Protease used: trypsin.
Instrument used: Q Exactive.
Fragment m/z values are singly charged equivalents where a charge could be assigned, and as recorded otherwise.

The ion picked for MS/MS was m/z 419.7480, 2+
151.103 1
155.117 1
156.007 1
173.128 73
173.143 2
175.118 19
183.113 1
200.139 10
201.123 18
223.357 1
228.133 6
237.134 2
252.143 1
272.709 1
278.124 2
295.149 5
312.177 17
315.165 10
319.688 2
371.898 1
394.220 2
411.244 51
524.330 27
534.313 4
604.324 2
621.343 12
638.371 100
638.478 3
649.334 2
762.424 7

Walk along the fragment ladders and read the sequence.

The uncharged mass of the precursor at m/z 419.7480 (2+) is 837.481 Da.

Beginning at water plus a proton (19.018), read the y ions from the C-terminus:
y1 175.118: +156.100 = R
y2 312.177: +137.059 = H
y3 411.244: +99.067 = V
y4 524.330: +113.086 = L/I
y5 638.371: +114.041 = N
Remainder from the last y ion to MH+: 200.12 = a gap that could be L/I + S, or T + V

b ions in order from the N-terminus, measured from a proton (1.007):
b2 201.123: +200.116 = a gap that could be L/I + S, or T + V
b3 315.165: +114.042 = N

So far the sequence reads [gap 200.116]NLVHR, with masses in place of the unread parts. Leu and Ile weigh the same, so both are written L.

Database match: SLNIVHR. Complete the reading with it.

- SL: calculated 200.116, observed 200.116
Total: 837.482 Da calculated, 837.481 Da from the precursor.

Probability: 99%
Fragment assignments: 173.128 a2, 175.118 y1, 183.113 b2-H2O, 200.139 internal LN-CO, 201.123 b2, 228.133 internal LN, 237.134 internal VH, 295.149 y2-NH3, 312.177 y2, 315.165 b3, 319.688 y5^2+, 394.220 y3-NH3, 411.244 y3, 524.330 y4, 621.343 y5-NH3, 638.371 y5